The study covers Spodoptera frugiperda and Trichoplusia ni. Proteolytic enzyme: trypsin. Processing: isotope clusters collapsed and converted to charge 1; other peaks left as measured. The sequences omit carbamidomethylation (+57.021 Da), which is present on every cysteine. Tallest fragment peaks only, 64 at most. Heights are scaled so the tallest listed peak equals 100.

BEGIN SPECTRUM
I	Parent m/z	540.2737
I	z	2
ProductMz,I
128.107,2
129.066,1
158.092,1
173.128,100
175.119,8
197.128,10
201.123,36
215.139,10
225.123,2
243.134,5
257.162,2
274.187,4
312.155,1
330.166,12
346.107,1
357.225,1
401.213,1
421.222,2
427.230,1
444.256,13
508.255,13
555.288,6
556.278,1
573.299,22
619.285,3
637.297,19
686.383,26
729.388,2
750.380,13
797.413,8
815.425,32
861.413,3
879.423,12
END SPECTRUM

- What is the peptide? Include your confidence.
  SLEIESM(+15.99)VR
Match probability: 0.99

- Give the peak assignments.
  173.13: a2; 201.12: b2; 815.43: y7-CH4SO; 686.38: y6-CH4SO; 573.30: y5-CH4SO; 637.30: y5; 508.26: y4; 750.38: y6; 444.26: y4-CH4SO; 879.42: y7; 330.17: b3; 215.14: int(LE-CO); 175.12: y1; 243.13: int(LE); 274.19: y2; 619.29: y5-H2O; 861.41: y7-H2O; 225.12: int(LE-H2O); 257.16: y2-NH3; 421.22: y3; 357.23: y3-CH4SO; 312.16: b3-H2O; 158.09: y1-NH3

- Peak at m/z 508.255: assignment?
  You are looking at y4 at m/z 508.255, which corresponds to the last 4 residues (SMVR), charge 1+.